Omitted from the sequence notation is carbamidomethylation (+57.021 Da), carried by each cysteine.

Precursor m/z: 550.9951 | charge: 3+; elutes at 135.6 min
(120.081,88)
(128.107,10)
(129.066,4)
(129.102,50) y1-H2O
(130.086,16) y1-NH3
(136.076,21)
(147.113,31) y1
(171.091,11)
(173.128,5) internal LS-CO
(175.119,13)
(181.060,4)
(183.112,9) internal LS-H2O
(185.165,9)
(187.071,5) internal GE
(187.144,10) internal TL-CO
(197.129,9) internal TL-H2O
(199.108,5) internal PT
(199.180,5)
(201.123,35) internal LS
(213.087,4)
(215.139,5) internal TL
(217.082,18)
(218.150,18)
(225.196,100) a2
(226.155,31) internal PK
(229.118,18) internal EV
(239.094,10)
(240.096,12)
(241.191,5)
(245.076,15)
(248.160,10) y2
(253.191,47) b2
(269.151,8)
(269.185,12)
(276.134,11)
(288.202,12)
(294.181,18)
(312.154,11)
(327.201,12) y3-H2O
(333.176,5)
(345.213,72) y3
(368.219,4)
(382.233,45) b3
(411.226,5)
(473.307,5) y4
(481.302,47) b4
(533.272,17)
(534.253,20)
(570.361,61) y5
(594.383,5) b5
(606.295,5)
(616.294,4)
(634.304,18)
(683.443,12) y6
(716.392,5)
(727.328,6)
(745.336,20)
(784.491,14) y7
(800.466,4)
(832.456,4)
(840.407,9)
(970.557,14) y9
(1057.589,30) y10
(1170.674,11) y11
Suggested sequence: [+26.0157]-LLEVLSGETLPKPTK
Posterior probability: 0.90
Other contenders: none close
Precursor error: +1.9 ppm
Share of listed intensity explained: 62%
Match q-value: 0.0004
Protein: Spectrin beta chain (Sptbn2, Q68FG2)
Taxon: Mus musculus
Residues whose order the peaks leave open: L1-L2, G7-E8

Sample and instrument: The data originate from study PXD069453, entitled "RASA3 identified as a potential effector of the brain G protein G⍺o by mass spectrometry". Sample: Mus musculus. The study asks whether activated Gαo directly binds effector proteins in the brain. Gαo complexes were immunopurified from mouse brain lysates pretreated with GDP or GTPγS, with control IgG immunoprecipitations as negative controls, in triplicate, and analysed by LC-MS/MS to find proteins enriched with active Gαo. Experimental condition: material: whole brain lysate immunoprecipitate; treatment: anti-Gαo IP, GDP; dose: 100 µM nucleotide; extract: gel plug in-gel tryptic digest. Proteins were digested with trypsin. Analysis was carried out on Q Exactive Plus.